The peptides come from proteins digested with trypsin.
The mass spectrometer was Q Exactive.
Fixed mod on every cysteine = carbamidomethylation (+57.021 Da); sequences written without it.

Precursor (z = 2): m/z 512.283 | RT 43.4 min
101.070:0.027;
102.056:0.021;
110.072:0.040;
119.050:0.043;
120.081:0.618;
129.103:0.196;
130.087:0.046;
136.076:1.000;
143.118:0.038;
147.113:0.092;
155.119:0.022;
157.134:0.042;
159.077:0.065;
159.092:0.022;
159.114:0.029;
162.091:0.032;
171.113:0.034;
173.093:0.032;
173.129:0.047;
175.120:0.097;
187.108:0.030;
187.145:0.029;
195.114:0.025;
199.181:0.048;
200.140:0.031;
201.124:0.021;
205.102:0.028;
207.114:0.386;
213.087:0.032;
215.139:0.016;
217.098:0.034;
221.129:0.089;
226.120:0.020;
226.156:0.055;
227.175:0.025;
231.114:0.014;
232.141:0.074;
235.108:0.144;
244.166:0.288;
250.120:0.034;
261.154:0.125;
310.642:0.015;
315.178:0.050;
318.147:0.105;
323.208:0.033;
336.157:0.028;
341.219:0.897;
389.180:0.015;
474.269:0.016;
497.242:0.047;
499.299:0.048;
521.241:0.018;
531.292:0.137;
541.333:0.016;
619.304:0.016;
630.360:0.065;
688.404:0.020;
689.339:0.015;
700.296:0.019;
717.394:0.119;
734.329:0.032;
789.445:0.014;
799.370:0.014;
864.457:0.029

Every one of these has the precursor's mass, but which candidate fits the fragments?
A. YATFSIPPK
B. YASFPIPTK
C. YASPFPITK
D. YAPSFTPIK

The answer is A, YATFSIPPK.

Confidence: 99%
Interpreted peaks: 136.08 -> Y immonium | 341.22 -> y3 | 120.08 -> F immonium | 207.11 -> a2 | 244.17 -> y2 | 129.10 -> y1-18 | 235.11 -> b2 | 318.15 -> b3-18 | 147.11 -> y1 | 226.16 -> y2-18 | 173.13 -> int(SI-28) | 130.09 -> y1-17 | 217.10 -> b2-18 | 323.21 -> y3-18 | 173.09 -> int(AT) | 336.16 -> b3 | 195.11 -> int(PP) | 201.12 -> int(SI) | 688.40 -> y6 | 541.33 -> y5 | 789.45 -> y7